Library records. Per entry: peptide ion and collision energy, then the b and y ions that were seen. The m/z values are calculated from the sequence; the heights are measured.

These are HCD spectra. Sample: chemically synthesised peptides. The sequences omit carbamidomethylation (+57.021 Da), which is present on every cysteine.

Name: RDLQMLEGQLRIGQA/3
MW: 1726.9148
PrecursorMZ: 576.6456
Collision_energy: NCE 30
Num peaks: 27
218.114 20 y2
257.143 80 b4^2
272.135 20 b2
275.135 50 y3
322.663 60 b5^2
379.205 60 b6^2
385.219 40 b3
388.219 40 y4
421.746 20 y8^2
443.726 40 b7^2
472.237 20 b8^2
513.278 599 b4
544.320 220 y5
644.318 999 b5
657.404 290 y6
670.859 290 b11^2
727.401 50 b12^2
755.912 190 b13^2
757.403 340 b6
785.463 120 y7
819.941 150 b14^2
842.484 529 y8
886.445 150 b7
943.467 50 b8
971.527 390 y9
1071.525 50 b9
1084.611 60 y10

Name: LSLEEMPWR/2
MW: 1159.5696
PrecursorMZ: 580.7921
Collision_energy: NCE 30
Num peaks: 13
175.119 90 y1
201.123 380 b2
314.207 30 b3
361.198 30 y2
443.250 40 b4
458.251 559 y3
480.734 70 y7^2
572.293 30 b5
589.292 460 y4
718.334 849 y5
847.377 999 y6
960.461 669 y7
1047.493 589 y8

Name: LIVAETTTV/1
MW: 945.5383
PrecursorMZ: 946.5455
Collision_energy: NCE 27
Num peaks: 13
219.134 129 y2
227.175 451 b2
320.182 107 y3
326.244 623 b3
397.281 559 b4
421.229 161 y4
526.324 999 b5
550.272 226 y5
621.309 258 y6
627.371 902 b6
720.377 204 y7
728.419 301 b7
829.467 204 b8

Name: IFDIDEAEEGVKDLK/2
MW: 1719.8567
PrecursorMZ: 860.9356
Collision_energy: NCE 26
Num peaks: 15
147.113 300 y1
260.197 699 y2
261.160 500 b2
376.187 799 b3
659.409 300 y6
673.346 400 y12^2
730.859 899 y13^2
733.340 300 b6
804.394 500 y14^2
917.494 500 y8
988.531 400 y9
1117.573 400 y10
1232.600 999 y11
1345.685 300 y12
1460.712 500 y13